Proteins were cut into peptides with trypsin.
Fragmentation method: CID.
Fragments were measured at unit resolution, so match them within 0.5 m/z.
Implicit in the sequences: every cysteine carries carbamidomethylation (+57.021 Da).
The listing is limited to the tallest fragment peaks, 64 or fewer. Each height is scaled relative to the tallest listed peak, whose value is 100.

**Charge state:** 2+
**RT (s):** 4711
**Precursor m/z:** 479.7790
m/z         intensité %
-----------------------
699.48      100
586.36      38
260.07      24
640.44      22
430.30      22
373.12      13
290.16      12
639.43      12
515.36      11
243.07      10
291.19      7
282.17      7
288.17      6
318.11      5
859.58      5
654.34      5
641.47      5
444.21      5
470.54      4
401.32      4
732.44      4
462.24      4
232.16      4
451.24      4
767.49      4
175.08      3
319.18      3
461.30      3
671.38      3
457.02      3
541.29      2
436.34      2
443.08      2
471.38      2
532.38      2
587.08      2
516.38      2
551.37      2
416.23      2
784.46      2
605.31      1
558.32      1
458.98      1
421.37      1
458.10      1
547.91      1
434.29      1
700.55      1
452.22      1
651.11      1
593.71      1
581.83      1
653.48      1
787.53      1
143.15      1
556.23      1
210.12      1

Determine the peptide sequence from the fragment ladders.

Precursor m/z = 479.7790, charge = 2+, neutral mass = 957.543 Da.

Start at 19.018 (water plus a proton) and follow the y series from the C-terminus:
y1 175.08: +156.06 = R
y2 288.17: +113.09 = L/I
y3 401.32: +113.15 = L/I
y4 515.36: +114.04 = N
y5 586.36: +71.00 = A
y6 699.48: +113.12 = L/I
y7 859.58: +160.10 = C(+57.02)
From the last y ion to the intact peptide (MH+): 98.97 = V

b fragments, read from the N-terminus, starting with one proton (1.007):
b2 260.07: +259.06 = a gap that could be C(+57.02) + V, or K/Q + M
b3 373.12: +113.05 = L/I
b4 444.21: +71.09 = A
b6 671.38: +227.17 = a gap that could be A + R, or K/Q + V, or L/I + N
How far from the last b ion to MH+ minus water? 269.16 = a gap that could be L/I + R

For the matched peptide, VCLANLLR, the calculated mass is 957.543 Da. The ladders do not distinguish L from I.

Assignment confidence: almost certain
Matched peaks: y1 +R = 175.08 | y2 +L = 288.17 | y3 +L = 401.32 | y4 +N = 515.36 | y5 +A = 586.36 | y6 +L = 699.48 | y7 +C = 859.58 | y7^2 = 430.30 | b2 +VC = 260.07 | b3 +L = 373.12 | b4 +A = 444.21 | b6 +NL = 671.38 | b2-NH3 = 243.07 | b5-NH3 = 541.29 | b6-NH3 = 654.34 | b7-NH3 = 767.49 | a2 = 232.16 | y4+i = 516.38 | y6+i = 700.55